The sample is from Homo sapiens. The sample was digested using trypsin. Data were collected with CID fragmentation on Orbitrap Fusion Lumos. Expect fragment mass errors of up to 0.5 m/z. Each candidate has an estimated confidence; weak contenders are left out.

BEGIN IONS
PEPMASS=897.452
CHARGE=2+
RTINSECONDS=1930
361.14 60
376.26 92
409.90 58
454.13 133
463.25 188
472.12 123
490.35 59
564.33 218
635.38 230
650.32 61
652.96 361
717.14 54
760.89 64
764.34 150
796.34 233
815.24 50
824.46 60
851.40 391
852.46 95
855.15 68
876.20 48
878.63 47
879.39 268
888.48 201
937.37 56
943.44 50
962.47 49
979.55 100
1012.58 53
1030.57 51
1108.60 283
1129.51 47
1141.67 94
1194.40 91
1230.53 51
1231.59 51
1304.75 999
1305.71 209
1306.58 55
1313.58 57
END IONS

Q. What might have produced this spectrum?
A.
- TTASEPVEQSEATSK[+229.1629]: very strong, 99%

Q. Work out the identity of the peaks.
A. 361.14 -> b4+ | 376.26 -> y1+ | 463.25 -> y2+ | 472.12 -> b5-H2O+ | 564.33 -> y3+ | 635.38 -> y4+ | 652.96 -> y10++ | 760.89 -> y12++ | 764.34 -> y5+ | 796.34 -> y13++ | 815.24 -> b8+ | 851.40 -> y6+ | 852.46 -> y6+ M+1 | 888.48 -> precursor-H2O++ | 943.44 -> b9+ | 962.47 -> y7-NH3+ | 979.55 -> y7+ | 1012.58 -> b10-H2O+ | 1030.57 -> b10+ | 1108.60 -> y8+ | 1230.53 -> b12+ | 1304.75 -> y10+ | 1305.71 -> y10+ M+1 | 1313.58 -> b13-H2O+

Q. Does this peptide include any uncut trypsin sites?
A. No, none.